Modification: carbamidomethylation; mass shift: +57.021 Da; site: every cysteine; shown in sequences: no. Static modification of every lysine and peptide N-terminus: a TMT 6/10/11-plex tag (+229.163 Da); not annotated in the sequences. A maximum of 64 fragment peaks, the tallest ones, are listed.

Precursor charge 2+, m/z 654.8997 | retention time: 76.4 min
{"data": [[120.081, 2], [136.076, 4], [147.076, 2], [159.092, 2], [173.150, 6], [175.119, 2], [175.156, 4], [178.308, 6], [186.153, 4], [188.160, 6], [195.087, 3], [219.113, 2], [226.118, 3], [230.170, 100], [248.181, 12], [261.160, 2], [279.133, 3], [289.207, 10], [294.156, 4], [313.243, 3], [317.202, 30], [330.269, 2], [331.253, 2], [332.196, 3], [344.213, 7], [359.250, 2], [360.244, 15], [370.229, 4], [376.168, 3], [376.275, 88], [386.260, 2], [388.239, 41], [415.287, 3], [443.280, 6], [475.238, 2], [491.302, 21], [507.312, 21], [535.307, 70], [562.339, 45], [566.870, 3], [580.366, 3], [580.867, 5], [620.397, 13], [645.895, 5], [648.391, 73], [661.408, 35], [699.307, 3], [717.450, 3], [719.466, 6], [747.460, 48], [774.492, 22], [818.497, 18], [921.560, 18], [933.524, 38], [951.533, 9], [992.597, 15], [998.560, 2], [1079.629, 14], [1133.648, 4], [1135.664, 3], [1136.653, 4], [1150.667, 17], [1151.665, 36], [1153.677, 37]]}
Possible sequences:
- SAFLVADK 99%
Modified residues: only the fixed ones
Theoretical neutral mass: 1307.7855 Da
Error: -0.5 ppm
Intensity explained: 76%
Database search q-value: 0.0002
Protein match: Endoplasmin (Hsp90b1, P08113)
Location: 201-208
Neutral mass: 1307.785 Da
Cleavage: one end was not made by the enzyme
Peak assignments: [(120.081, "imm F"), (219.113, "int AF"), (230.170, "intact tag"), (261.160, "int FL"), (289.207, "a1"), (317.202, "b1"), (332.196, "int AFL"), (359.250, "y1-NH3"), (360.244, "a2"), (370.229, "b2-H2O"), (376.275, "y1"), (388.239, "b2"), (491.302, "y2"), (507.312, "a3"), (535.307, "b3"), (562.339, "y3"), (620.397, "a4"), (645.895, "precursor-H2O^2"), (648.391, "b4"), (661.408, "y4"), (719.466, "a5"), (747.460, "b5"), (774.492, "y5"), (818.497, "b6"), (921.560, "y6"), (933.524, "b7"), (992.597, "y7")]

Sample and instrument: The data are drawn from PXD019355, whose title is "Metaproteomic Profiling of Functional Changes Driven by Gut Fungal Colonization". The biological material was derived from Mus musculus. The sample: material: jejunal tissue. For digestion, trypsin was used. Instrument used: Orbitrap Fusion Lumos. Fragmentation used: HCD.